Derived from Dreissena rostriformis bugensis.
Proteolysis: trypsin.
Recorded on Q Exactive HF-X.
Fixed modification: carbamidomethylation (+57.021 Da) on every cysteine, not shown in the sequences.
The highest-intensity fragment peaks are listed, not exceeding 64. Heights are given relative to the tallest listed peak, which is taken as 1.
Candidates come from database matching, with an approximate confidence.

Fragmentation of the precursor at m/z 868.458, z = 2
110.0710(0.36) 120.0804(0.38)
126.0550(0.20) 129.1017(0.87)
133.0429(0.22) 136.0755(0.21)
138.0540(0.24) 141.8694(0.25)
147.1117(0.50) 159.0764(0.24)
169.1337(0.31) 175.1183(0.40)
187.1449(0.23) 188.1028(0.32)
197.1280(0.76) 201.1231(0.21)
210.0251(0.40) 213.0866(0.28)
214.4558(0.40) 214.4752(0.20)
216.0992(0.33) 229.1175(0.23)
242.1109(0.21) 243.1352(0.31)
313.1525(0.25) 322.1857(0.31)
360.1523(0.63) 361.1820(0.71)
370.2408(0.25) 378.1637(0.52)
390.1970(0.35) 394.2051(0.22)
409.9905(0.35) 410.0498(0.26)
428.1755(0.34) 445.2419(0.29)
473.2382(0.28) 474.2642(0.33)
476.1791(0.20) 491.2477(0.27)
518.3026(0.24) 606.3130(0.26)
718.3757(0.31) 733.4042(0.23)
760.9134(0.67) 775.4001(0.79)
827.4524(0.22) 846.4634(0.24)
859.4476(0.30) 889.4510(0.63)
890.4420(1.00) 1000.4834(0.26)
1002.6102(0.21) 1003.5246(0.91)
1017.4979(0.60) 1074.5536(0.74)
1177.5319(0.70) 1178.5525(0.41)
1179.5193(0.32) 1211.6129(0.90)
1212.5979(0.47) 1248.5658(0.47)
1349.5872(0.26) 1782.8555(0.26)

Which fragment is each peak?
147.1117 y1, 390.1970 y3, 890.4420 y8, 1003.5246 y9, 1074.5536 y10, 1211.6129 y11, 606.3130 y11++, 760.9134 y14++, 216.0992 b2, 313.1525 b3, 733.4042 b7, 129.1017 y1-H2O, 394.2051 b4-H2O, 188.1028 a2, 859.4476 precursor-H2O++, 322.1857 int IHA, 110.0710 immonium H, 133.0429 immonium C(cam)

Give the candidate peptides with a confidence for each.
NTPVIHAIGVACLNEK
Reliability: very strong
Runners-up: none

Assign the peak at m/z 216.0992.
The peak at m/z 216.0992 comes from b2, that is, the first 2 residues (NT), charge 1+.

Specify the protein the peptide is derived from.
Cytochrome P450 (DPMN_060059, A0A9D4C515, Dreissena polymorpha), residues 361 to 376.

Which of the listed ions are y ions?
y1, y3, y8, y9, y10, y11 and y14.

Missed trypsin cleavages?
None present.